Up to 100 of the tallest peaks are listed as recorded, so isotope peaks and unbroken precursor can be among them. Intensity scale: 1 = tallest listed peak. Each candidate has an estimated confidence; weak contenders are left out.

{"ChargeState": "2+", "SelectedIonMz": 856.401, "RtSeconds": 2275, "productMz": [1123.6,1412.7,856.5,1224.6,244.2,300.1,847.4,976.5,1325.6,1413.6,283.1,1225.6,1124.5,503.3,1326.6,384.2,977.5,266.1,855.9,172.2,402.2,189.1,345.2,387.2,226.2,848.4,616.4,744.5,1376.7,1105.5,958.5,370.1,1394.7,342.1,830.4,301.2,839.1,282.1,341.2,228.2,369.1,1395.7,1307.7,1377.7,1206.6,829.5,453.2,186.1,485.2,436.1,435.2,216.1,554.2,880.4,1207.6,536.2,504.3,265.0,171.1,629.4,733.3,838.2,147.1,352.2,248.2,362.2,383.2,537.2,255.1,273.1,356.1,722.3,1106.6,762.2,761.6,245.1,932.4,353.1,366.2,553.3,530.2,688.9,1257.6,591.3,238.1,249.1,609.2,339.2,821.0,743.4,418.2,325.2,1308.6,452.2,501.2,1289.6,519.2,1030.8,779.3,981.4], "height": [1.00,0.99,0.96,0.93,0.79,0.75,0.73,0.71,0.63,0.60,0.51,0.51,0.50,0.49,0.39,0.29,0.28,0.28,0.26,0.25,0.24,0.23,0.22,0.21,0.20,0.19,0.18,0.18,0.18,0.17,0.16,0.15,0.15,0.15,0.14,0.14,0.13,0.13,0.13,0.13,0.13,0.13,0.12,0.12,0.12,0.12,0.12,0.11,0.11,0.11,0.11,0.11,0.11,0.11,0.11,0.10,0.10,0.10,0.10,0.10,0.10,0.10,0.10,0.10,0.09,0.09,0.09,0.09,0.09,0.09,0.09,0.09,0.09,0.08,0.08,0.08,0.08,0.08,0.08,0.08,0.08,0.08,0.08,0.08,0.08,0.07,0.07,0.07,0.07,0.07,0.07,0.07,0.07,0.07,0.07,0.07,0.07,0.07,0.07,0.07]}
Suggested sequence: NGQSTTFECQITGTPK [firm, 99%]
PTMs: none; Molecular formula: C71H114N20O27S; Matched intensity: 61%; From protein: Titin (TTN, Q8WZ42); Position in protein: 5802-5817; Organism: Homo sapiens; Observed mass: 1710.787 Da; Order not fixed by the main ion series: N1-G2, E8-C9
Fragment annotation: y1 147.1, b2 172.2, y2-H2O 226.2, y2 244.2, b3-H2O 282.1, b3-NH3 283.1, b3 300.1, y3 345.2, b4-H2O 369.1, b4-NH3 370.1, y4-H2O 384.2, b4 387.2, y4 402.2, y5 503.3, y5 isotope 504.3, y10-H2O^2 553.3, y6 616.4, y7 744.5, y8-NH3 830.4, y9 976.5, y9 isotope 977.5, y10-H2O 1105.5, y10-H2O isotope 1106.6, y10 1123.6, y10 isotope 1124.5, y11-H2O 1206.6, y11-H2O isotope 1207.6, y11 1224.6, y11 isotope 1225.6, y12-H2O 1307.7, y12 1325.6, y12 isotope 1326.6, y13-H2O 1394.7, y13-H2O isotope 1395.7, y13 1412.7, y13 isotope 1413.6

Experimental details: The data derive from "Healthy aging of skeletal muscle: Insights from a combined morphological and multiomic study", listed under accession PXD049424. This one is from Homo sapiens. Conditions of this sample: material: skeletal muscle biopsy; clinical group: healthy (no neuromuscular disorder); extract: whole tissue protein lysate, tryptic digest. The peptides come from proteins digested with trypsin. The fragmentation method was HCD, and the measurements were made on Orbitrap Fusion Lumos. Fragment tolerance: 0.5 m/z.